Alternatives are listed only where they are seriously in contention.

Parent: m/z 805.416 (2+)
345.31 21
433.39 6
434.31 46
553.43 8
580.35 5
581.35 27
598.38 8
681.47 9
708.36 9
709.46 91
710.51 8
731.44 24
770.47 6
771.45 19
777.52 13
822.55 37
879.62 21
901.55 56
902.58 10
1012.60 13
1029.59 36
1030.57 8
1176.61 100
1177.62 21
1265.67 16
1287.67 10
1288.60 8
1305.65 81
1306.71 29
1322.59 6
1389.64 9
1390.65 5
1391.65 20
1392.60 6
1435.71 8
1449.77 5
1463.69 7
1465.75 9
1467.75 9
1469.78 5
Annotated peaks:
y3 345.31
b1 434.31
a2 553.43
b2 581.35
a3 681.47
b3 709.46
b3 isotope 710.51
y6 731.44
y7-H2O 770.47
y7-NH3 771.45
b4 822.55
b5 879.62
y8 901.55
y8 isotope 902.58
y9-NH3 1012.60
y9 1029.59
y9 isotope 1030.57
y10 1176.61
y10 isotope 1177.62
b8 1265.67
b9-NH3 1305.65
b9-NH3 isotope 1306.71
b9 1322.59
b10 1435.71
Proposed sequence: [iTRAQ8plex]-EFQIGPC[Carbamidomethyl]EGIR
Probability correct: 0.99
Formula: C63[13C]7H112N19[15N]O21S
Share of listed intensity explained: 84%
Backbone bonds with an ion: 8 of 10
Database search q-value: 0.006
Measured neutral mass: 1608.817 Da
Specificity: one end was not made by the enzyme

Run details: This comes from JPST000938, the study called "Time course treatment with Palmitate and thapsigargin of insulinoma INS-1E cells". Material from Rattus rattus was analysed. Experimental condition: material: INS-1E insulinoma cells; strain: INS-1E. Digestion was done with trypsin. The mass spectrometer used was LTQ Orbitrap Velos, with CID as the fragmentation method. MS2 resolution: low (0.5 m/z tolerance).